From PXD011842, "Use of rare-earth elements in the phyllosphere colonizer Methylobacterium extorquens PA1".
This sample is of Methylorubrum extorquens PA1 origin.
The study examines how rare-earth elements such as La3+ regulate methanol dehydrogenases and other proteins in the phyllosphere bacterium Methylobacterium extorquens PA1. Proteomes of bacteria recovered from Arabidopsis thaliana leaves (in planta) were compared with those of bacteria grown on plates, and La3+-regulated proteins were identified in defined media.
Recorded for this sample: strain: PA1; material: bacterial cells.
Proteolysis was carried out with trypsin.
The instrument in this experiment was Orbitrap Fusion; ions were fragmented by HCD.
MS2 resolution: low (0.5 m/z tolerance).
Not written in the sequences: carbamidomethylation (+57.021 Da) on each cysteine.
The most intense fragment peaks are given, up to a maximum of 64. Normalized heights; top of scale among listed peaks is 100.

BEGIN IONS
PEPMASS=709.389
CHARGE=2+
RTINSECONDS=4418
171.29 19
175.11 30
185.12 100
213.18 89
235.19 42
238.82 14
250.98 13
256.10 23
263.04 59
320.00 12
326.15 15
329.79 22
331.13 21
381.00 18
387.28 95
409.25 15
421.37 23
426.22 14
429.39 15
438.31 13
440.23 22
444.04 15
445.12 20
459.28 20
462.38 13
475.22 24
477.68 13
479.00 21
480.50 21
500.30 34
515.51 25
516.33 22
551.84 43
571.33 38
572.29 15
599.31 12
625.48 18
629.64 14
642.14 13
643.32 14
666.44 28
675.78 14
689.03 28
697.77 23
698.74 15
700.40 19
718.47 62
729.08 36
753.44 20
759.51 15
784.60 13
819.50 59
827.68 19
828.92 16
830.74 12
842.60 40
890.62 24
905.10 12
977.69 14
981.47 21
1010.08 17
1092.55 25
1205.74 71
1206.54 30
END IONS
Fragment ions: 175.11 y1 +R, 387.28 y3 +PD, 500.30 y4 +I, 571.33 y5 +A, 718.47 y6 +F, 819.50 y7 +T, 1092.55 y10 +DSA, 1205.74 y11 +L, 213.18 b2 +VI, 326.15 b3 +L, 599.31 b6 +DSA, 185.12 a2, 572.29 y5 13C, 1206.54 y11 13C
Matches:
1. VILDSATFAIPDR - near certain, 99%
PTMs: none
Monoisotopic mass: 1416.7613 Da
Explained intensity: 40%
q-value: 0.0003
Measured neutral mass: 1416.763 Da